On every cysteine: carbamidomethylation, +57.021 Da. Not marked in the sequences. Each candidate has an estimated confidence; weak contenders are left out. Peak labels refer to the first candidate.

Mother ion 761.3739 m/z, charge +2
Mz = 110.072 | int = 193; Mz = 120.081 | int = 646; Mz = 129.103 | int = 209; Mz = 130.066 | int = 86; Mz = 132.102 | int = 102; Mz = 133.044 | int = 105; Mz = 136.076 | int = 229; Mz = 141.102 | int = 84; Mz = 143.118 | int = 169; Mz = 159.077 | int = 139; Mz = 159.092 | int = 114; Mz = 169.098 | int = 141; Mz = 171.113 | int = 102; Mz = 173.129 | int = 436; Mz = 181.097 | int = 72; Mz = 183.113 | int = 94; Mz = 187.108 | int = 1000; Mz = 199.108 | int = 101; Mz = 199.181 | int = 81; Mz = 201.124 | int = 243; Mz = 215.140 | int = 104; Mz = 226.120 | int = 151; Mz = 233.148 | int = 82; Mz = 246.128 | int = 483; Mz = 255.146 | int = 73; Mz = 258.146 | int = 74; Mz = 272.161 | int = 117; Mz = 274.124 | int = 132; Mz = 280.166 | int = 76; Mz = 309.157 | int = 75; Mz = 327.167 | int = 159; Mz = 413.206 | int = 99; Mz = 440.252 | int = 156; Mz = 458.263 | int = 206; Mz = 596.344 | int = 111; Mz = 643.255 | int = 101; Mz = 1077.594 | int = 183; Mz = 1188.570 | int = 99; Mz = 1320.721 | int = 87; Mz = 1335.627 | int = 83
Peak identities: imm F = 120.081, imm W = 159.092, y2-H2O = 169.098, y2 = 187.108, b10 = 1188.570, b11 = 1335.627
Best match: KFDLNSPWEAFPA, probability 45%

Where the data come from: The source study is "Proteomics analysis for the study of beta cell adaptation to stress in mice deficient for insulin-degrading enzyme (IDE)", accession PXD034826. Biological source: Mus musculus. The sample: strain: NOD; material: pancreatic islets. Protein digestion was performed with trypsin. The instrument was timsTOF. Fragment peaks have been charge-reduced to 1+ wherever their charge could be determined.